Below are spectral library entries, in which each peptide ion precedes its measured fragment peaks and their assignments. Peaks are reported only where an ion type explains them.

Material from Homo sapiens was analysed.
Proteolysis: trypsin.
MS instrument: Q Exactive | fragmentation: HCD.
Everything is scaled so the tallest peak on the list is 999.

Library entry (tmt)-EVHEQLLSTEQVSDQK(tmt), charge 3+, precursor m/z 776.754
426.724(999) b5^2
483.266(503) b6^2
706.393(399) y4
504.334(275) y2
362.695(183) b4^2
724.382(176) b4
230.170(169) intact tag
595.340(160) b3
805.460(151) y5
539.808(150) b7^2
458.282(146) b2
376.275(140) y1
298.174(125) b3^2
852.440(121) b5
619.360(95) y3
965.524(84) b6
359.212(83) b1
574.319(81) b8-18^2
487.309(73) y2-17
1250.638(68) y9
1078.612(57) b7
933.521(54) y6
916.494(54) y6-17
1062.562(46) y7
240.098(45) internal-EQ-18
258.108(44) internal-EQ
417.719(44) b5-18^2
689.367(42) y4-17
583.323(36) b8^2
430.286(29) a2
Reliability: secure

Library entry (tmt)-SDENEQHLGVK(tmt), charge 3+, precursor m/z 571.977
376.276(999) y1
532.366(886) y3
230.170(848) intact tag
645.449(599) y4
932.415(591) b6
804.357(436) b5
675.315(370) b4
561.272(192) b3
432.229(169) b2
904.421(135) a6
776.362(130) a5
782.511(129) y5
475.344(60) y2
Reliability: secure

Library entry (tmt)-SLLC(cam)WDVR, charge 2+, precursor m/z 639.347
274.187(999) y2
230.170(665) intact tag
175.119(442) y1
430.286(273) b2
1004.508(272) b6
543.370(185) b3
159.092(162) W immonium
317.202(158) b1
703.401(141) b4
158.092(105) y1-17
257.160(98) y2-17
402.291(67) a2
675.409(66) a4
462.145(58) internal-C(cam)WD
Reliability: secure

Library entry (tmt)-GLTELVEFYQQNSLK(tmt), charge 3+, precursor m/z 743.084
971.562(999) b7
630.367(931) b4
376.276(913) y1
842.519(585) b6
230.170(538) intact tag
136.076(505) Y immonium
120.081(452) F immonium
690.435(433) y4
489.360(384) y2
576.392(361) y3
1118.630(250) b8
818.495(214) y5
801.468(170) y5-17
602.372(126) a4
929.526(122) y6-17
673.409(121) y4-17
292.129(115) internal-YQ
400.276(114) b2
501.324(107) b3
943.566(105) a7
946.552(95) y6
1090.637(88) a8
229.118(86) internal-VE
Reliability: secure

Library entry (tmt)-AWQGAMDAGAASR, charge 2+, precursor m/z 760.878
230.170(999) intact tag
532.284(828) y6
301.207(417) b1
989.471(280) b7
273.212(259) a1
1220.547(245) y12
175.119(196) y1
743.404(175) b5
906.408(163) y10
615.345(142) b3
672.364(140) b4
487.287(133) b2
245.124(107) y2-17
158.092(107) y1-17
752.367(100) parent-17^2
1117.527(99) b9
1017.441(94) y11-17
598.322(56) b3-17
587.346(52) a3
459.291(47) a2
1034.470(44) y11
751.870(44) parent-18^2
Reliability: secure

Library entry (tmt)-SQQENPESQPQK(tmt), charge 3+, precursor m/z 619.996
601.387(999) y3
816.405(732) b5
376.275(465) y1
230.170(434) intact tag
702.362(433) b4
227.102(277) internal-PE
504.335(259) y2
445.261(228) b2
573.319(221) b3
301.196(174) y3^2
296.123(154) internal-PES-18
199.108(149) internal-PE-28
674.367(145) a4
487.309(125) y2-17
292.684(101) y3-17^2
314.135(86) internal-PES
788.409(85) a5
816.474(80) y5
317.202(48) b1
545.324(46) a3
712.418(43) y4-17
799.384(38) b5-17
1042.497(34) b7
799.453(31) y5-17
Reliability: secure